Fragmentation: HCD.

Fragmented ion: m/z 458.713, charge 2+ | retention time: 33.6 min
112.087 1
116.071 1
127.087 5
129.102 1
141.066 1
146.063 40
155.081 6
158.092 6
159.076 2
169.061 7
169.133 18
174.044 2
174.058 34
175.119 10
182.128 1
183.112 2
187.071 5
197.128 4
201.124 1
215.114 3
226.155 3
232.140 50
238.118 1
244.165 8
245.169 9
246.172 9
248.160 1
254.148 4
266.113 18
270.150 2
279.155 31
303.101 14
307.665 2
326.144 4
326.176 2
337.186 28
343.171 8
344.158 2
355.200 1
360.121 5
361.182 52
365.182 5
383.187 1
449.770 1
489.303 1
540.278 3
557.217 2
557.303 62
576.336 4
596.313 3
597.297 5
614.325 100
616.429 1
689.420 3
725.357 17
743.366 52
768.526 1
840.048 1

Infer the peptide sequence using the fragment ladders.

For precursor m/z 458.713 and charge 2+: neutral mass 915.411 Da.

With water plus a proton (19.018) as the starting point, the y ladder from the C-terminus reads:
y1 175.119: +156.101 = R
y2 232.140: +57.021 = G
y3 361.182: +129.042 = E
y5 557.303: +196.121 = a gap that could be P + V
y6 614.325: +57.022 = G
y7 743.366: +129.041 = E
Subtract the last y ion from the whole peptide (MH+): 173.05 = M with the terminal +42.01

The b series is read from the N-terminus and starts from a proton (1.007):
b1 174.058: +173.051 = M with the terminal +42.01
b2 303.101: +129.043 = E
b3 360.121: +57.020 = G

From these steps alone: [Acetyl]-MEG[gap 196.121]EGR.

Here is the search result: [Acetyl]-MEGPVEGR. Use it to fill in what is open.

196.121 = PV (calculated 196.121)
The peptide's calculated mass is 915.412 Da.

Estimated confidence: near certain, 99%
Marked peaks: 175.119 y1 | 232.140 y2 | 361.182 y3 | 557.303 y5 | 279.155 y5^2+ | 614.325 y6 | 307.665 y6^2+ | 743.366 y7 | 174.058 b1 | 303.101 b2 | 360.121 b3 | 158.092 y1-NH3 | 215.114 y2-NH3 | 343.171 y3-H2O | 344.158 y3-NH3 | 540.278 y5-NH3 | 270.150 y5-H2O^2+ | 596.313 y6-H2O | 597.297 y6-NH3 | 725.357 y7-H2O | 146.063 a1 | 127.087 int. GP-CO | 155.081 int. GP | 159.076 int. EG-CO | 169.061 int. EG-H2O | 169.133 int. PV-CO | 187.071 int. EG | 197.128 int. PV | 254.148 int. GPV | 112.087 Imm-R-NH3